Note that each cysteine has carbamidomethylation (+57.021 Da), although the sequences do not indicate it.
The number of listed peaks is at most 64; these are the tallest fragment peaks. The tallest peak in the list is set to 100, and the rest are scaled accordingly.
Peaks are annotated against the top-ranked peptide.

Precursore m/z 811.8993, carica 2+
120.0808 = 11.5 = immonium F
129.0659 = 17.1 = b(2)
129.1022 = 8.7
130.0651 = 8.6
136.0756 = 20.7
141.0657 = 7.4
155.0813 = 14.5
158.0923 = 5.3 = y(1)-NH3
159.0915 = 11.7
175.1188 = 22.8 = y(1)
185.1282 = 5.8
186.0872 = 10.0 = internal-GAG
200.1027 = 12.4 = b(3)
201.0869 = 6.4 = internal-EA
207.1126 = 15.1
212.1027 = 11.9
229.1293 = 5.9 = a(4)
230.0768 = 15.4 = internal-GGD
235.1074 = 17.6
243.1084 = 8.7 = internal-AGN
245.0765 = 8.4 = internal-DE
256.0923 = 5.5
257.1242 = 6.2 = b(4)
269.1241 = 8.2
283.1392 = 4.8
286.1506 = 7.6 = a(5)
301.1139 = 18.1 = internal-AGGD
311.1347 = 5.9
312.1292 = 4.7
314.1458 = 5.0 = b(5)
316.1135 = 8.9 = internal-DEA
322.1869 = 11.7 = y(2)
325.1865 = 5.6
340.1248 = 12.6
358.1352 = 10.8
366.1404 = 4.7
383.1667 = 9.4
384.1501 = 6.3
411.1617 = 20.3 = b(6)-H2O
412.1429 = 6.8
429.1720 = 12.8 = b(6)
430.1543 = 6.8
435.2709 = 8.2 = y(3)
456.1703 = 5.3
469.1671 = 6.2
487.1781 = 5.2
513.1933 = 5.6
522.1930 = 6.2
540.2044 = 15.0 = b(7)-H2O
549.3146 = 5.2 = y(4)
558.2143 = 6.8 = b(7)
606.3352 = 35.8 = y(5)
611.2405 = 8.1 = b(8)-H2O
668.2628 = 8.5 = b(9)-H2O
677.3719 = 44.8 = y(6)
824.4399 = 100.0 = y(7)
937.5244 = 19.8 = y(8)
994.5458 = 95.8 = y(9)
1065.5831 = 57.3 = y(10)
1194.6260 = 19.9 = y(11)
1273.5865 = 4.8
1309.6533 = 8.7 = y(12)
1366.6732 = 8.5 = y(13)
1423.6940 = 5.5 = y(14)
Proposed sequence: AGAGGDEAGIFAGNLFR
Confidence: confident, 99%
PTMs: none; Precursor mass error: -0.5 ppm; Taxon: Aliivibrio salmonicida; Neutral mass: 1621.784 Da; Order taken from the database: A1-G2

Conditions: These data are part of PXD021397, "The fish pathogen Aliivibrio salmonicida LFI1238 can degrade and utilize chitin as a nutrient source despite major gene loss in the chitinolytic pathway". Material from Aliivibrio salmonicida LFI1238 was analysed. Experimental condition: strain: LFI1238; medium: minimal medium with 1% beta-chitin as sole carbon source; time: mid-exponential phase. Proteins were proteolysed with trypsin. Fragmentation by HCD; spectra measured on Q Exactive.